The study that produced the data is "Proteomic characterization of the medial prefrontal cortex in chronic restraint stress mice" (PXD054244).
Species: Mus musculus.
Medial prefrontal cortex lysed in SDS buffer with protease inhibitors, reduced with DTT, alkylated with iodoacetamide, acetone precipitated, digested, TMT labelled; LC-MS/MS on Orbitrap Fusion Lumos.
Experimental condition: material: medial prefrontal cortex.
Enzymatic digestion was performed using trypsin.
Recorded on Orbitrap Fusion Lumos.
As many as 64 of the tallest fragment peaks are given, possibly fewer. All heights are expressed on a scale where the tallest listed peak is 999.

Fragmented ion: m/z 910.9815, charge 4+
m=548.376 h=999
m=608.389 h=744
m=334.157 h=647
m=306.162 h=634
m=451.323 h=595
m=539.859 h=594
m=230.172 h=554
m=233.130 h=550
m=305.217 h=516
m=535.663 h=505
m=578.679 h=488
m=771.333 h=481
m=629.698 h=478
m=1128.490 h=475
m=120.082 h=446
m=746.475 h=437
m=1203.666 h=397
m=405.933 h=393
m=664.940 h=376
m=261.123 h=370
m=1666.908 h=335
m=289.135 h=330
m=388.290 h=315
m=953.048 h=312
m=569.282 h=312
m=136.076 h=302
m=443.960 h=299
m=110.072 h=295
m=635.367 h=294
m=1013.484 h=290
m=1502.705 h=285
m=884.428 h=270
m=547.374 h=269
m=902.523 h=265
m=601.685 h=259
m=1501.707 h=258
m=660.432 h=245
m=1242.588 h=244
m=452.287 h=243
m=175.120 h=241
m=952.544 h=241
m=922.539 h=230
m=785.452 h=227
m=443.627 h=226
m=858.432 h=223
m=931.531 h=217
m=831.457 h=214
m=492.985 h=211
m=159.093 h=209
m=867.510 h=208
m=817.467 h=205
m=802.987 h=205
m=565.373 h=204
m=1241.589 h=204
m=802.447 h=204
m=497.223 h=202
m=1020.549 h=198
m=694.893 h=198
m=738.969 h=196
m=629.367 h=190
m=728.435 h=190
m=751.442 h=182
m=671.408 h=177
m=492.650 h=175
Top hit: [TMTpro]-LIK[TMTpro]DHLFEESTFAPYIDELSDEQHR, 99%
Modifications: a TMTpro tag on the N-terminus and a TMTpro tag on K3 | Monoisotopic mass: 3639.8706 Da | Backbone bonds with an ion: 14 of 24 | Species: Mus musculus | Measured neutral mass: 3639.897 Da
Identified fragments: 110.072: Imm-H, 120.082: Imm-F, 136.076: Imm-Y, 175.120: y1, 305.217: cleaved tag, 405.933: b5(3+), 443.627: b6(3+), 443.960: b6(3+) isotope, 492.650: b7(3+), 492.985: b7(3+) isotope, 535.663: b8(3+), 539.859: b4(2+), 569.282: y4, 578.679: b9(3+), 608.389: b5(2+), 664.940: b6(2+), 771.333: y6, 802.987: b8(2+), 867.510: b9(2+), 884.428: y7, 902.523: b10-17(2+), 952.544: b11-18(2+), 953.048: b11-17(2+), 1013.484: y8, 1128.490: y9, 1241.589: y10, 1242.588: y10 isotope, 1501.707: y12, 1502.705: y12 isotope
Probably co-isolated: [TMTpro]-FLYYEMGYK[TMTpro], charge 2, m/z 911.49; its peaks: 451.323: y1, 565.373: b2, 671.408: y3, 728.435: b3, 802.447: y4, 1020.549: b5